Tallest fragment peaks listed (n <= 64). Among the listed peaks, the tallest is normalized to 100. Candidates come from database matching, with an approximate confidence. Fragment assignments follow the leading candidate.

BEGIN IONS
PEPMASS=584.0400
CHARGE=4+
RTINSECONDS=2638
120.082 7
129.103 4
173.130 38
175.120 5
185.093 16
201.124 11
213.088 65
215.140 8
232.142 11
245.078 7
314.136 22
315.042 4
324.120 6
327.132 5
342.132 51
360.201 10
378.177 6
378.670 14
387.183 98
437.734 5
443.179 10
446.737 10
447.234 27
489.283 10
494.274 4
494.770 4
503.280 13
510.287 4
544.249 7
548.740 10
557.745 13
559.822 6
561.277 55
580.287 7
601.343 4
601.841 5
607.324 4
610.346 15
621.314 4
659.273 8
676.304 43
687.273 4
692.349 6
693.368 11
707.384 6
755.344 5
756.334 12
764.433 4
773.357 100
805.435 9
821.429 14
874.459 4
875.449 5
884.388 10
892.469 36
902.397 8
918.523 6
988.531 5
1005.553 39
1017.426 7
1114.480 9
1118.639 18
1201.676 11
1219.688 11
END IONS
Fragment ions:
y1 +R	175.120
y2 +G	232.142
y3 +Q	360.201
y4 +S	447.234
y5 +N	561.277
y6 +D	676.304
y7 +P	773.357
y7²⁺	387.183
y8 +E	902.397
y9 +D	1017.426
y10 +P	1114.480
y10²⁺	557.745
b2 +SL	201.124
b5 +NQH	580.287
b6 +L	693.368
b7 +Q	821.429
b8 +A	892.469
b8²⁺	446.737
b9 +L	1005.553
b9²⁺	503.280
b10 +L	1118.639
b10²⁺	559.822
b11 +T	1219.688
b11²⁺	610.346
y5-NH3	544.249
y6-NH3	659.273
y7-H2O	755.344
y7-NH3	756.334
y7-H2O²⁺	378.177
y7-NH3²⁺	378.670
y8-H2O	884.388
y10-H2O²⁺	548.740
b8-H2O	874.459
b8-NH3	875.449
b8-H2O²⁺	437.734
b9-NH3	988.531
b9-H2O²⁺	494.274
b9-NH3²⁺	494.770
b11-H2O	1201.676
b11-H2O²⁺	601.343
b13-H2O²⁺	707.384
a2	173.130
int(PD-CO)	185.093
int(PD)	213.088
int(LT)	215.140
int(DE)	245.078
int(TPD)	314.136
int(PDE-H2O)	324.120
int(PDN)	327.132
int(PDE)	342.132
int(TPDE)	443.179
b11-H2O²⁺ iso1	601.841
Candidates:
* SLNQHLQALLTPDEPDNSQGR, 99%
Elemental formula: C97H157N31O36 | Monoisotopic mass: 2332.1408 Da | Mass error: -4.2 ppm | From protein: NBPF family member NBPF3 (NBPF3, Q9H094) | Observed mass: 2332.131 Da

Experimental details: The sample comes from Homo sapiens. enzyme=trypsin. Frag. method: HCD.